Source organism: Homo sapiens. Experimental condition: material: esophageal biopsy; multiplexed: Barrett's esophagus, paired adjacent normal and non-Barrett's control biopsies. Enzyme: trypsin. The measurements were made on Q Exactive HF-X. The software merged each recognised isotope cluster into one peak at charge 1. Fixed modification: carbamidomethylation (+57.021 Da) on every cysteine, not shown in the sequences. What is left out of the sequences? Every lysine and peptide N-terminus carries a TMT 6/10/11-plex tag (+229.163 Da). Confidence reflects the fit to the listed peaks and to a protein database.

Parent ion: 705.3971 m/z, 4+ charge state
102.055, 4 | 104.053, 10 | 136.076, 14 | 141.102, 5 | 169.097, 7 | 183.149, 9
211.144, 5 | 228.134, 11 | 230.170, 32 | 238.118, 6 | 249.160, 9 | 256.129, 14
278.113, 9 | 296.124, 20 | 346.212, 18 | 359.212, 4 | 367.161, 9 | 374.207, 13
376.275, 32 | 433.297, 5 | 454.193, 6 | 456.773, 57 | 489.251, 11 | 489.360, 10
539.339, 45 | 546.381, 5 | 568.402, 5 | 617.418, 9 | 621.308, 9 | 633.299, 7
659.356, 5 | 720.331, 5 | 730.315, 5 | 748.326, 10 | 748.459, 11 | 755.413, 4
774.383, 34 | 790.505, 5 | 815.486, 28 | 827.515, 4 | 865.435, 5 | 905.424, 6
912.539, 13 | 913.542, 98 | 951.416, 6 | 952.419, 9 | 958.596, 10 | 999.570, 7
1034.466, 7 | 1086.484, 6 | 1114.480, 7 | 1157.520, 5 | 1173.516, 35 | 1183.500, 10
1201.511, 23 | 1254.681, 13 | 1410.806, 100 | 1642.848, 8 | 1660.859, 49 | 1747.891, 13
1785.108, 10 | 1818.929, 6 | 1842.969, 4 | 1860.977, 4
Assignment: SGDLGDMEPLKGTTPLMQKI - 0.90
Chemical formula: C115[13C]12H215N26[15N]3O37S2
Calculated monoisotopic mass: 2817.5589 Da
Precursor mass error: +0.1 ppm
Matched intensity: 17%
Bonds covered: 9 of 19
Measured neutral mass: 2817.559 Da
Residues the ladder does not order: S1-D3, L4-G5, P9-T14, P15-L16, K19-I20
Assignments: imm. E = 102.06, imm. M = 104.05, whole tag = 230.17, b3 = 489.25, y2 = 489.36, y3 = 617.42, b5 = 659.36, y4 = 748.46, b6 = 774.38, b7 = 905.42, y6 = 958.60, b8 = 1034.47, y12 = 1785.11, b14-H2O = 1842.97, b14 = 1860.98